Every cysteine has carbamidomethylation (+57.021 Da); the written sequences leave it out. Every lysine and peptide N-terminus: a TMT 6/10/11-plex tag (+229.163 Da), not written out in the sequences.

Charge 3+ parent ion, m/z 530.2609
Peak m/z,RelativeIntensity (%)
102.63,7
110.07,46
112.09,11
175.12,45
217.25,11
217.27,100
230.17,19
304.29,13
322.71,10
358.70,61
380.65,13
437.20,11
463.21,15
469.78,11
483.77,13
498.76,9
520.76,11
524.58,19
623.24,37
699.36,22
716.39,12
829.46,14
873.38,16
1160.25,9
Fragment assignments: 358.70 b4^2+, 110.07 H immonium, 175.12 y1, 623.24 y5, 699.36 b4-17, 230.17 cleaved tag, 524.58 parent-17^3+, 873.38 y7, 463.21 y4, 483.77 b6^2+, 380.65 y6^2+, 716.39 b4, 437.20 y7^2+, 112.09 R-17 immonium
Leading candidate: RSQDLHCGACR, very strong
Mods: only the fixed ones; Formula: C59[13C]4H106N23[15N]O20S2; Theoretical neutral mass: 1587.7561 Da; Precursor mass error: +3.0 ppm; Cleavages seen: 5 of 10; Observed mass: 1587.761 Da

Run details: The analysed material came from Rattus norvegicus. Sample conditions: material: adenohypophysis; multiplexed conditions: negative control and GnRH (gonadorelin) treated. The protease here was trypsin. The spectra come from Q Exactive HF, and fragmentation was by HCD.